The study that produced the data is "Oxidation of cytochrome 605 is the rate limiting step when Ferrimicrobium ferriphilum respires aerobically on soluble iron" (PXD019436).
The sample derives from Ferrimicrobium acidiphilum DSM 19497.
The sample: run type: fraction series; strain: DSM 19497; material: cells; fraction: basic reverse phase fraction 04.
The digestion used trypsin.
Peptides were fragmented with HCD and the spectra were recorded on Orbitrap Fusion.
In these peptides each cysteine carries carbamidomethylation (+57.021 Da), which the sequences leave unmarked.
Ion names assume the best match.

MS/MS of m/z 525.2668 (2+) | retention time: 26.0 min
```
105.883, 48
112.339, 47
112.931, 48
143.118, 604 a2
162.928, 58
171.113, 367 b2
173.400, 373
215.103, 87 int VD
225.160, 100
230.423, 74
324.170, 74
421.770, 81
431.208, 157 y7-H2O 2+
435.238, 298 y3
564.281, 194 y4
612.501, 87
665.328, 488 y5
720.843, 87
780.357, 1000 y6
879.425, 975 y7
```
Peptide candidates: {"GIVDTEPYR": "99%"}
Molecular formula: C46H72N12O16
Share of listed intensity explained: 79%
Bond coverage: 5 of 8
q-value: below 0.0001
Source protein: Phosphoserine aminotransferase (serC, A0A0D8FYL1)
Protein's organism: Ferrimicrobium acidiphilum
Observed mass: 1048.519 Da
Peptide ends: one end was not made by the enzyme
Residues whose order the peaks leave open: G1-I2, P7-R9